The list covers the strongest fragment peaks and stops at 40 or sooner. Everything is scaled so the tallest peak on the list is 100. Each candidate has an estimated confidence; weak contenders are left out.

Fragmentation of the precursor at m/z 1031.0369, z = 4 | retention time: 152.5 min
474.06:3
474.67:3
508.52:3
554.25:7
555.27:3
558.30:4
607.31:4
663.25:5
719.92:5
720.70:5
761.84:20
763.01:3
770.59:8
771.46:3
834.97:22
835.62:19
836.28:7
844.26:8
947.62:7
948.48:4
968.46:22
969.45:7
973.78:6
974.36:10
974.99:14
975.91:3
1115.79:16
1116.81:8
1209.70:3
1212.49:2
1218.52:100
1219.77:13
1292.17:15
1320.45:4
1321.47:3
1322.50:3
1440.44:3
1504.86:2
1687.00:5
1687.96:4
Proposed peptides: {"[+304.2071]-LGDNTYPFLLTFPDYLPC[+57.0215]SVM[+15.9949]LQPAPQDVGK[+304.2071]": 0.90}
Modifications: a TMTpro tag on the N-terminus, carbamidomethylation on C18, oxidation on M21 and a TMTpro tag on K31 | Share of listed intensity explained: 52% | Backbone bonds with an ion: 7 of 30 | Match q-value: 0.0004 | From protein: S-arrestin (Sag, P20443) | Location: 112-142 | Species: Mus musculus
Identified fragments: 508.52 y2 | 558.30 y8++ | 844.26 b12++ | 947.62 y6 | 948.48 y6 isotope | 968.46 b6 | 969.45 b6 isotope | 974.36 y15++ | 1115.79 y8 | 1116.81 y8 isotope | 1212.49 b8 | 1218.52 y19++ | 1687.00 b12 | 1687.96 b12 isotope

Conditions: This one is from Mus musculus. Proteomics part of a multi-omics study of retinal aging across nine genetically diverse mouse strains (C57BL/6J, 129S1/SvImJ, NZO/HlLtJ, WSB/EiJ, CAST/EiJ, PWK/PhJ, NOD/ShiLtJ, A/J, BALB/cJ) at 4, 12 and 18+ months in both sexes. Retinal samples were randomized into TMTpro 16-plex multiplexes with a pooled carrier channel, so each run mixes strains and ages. Conditions of this sample: material: retina; mixed conditions: nine mouse strains at 4, 12 and 18 months, both sexes, plus pooled carrier channel. The proteins were cleaved with trypsin. Note that the data were acquired on Orbitrap Eclipse with CID fragmentation. The fragment scans are low resolution (about ±0.5 m/z).